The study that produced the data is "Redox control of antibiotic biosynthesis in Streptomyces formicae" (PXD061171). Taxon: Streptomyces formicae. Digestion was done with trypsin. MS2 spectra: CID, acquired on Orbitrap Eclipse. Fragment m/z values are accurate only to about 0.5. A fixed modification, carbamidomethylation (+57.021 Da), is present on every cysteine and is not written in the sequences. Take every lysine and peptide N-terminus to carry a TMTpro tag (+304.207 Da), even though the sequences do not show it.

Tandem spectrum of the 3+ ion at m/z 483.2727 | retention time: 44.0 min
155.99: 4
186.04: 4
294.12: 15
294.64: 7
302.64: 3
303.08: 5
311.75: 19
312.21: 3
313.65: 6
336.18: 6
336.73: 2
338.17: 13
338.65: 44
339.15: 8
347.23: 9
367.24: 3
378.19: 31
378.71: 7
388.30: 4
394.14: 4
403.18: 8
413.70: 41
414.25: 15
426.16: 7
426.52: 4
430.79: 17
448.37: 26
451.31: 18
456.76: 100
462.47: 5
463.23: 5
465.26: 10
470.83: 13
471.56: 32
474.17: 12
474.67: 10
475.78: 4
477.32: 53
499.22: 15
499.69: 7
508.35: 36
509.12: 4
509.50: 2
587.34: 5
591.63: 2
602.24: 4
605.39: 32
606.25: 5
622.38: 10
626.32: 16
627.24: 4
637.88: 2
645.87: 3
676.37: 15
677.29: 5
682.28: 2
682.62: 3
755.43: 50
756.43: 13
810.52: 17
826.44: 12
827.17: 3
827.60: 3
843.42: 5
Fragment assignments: y3^2 (311.75), y4^2 (347.23), b4^2 or a1 (378.19), b5^2 (413.70), y1 (451.31), b2 (463.23), b6^2 (470.83), precursor-18^3 (477.32), b7^2 (499.22), y2 (508.35), y3-17 (605.39), y3-17 iso1 (606.25), y3 (622.38), b3 (626.32), b3 iso1 (627.24), y4-17 (676.37), y4-17 iso1 (677.29), b4 (755.43), b4 iso1 (756.43), b5 (826.44)
Putative peptide: TGYEANGK - 0.99
Mods: only the fixed ones
Theoretical neutral mass: 1446.7964 Da
Precursor mass error: -0.1 ppm
Backbone bonds with an ion: 6 of 7
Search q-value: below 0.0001
Taxon: Streptomyces formicae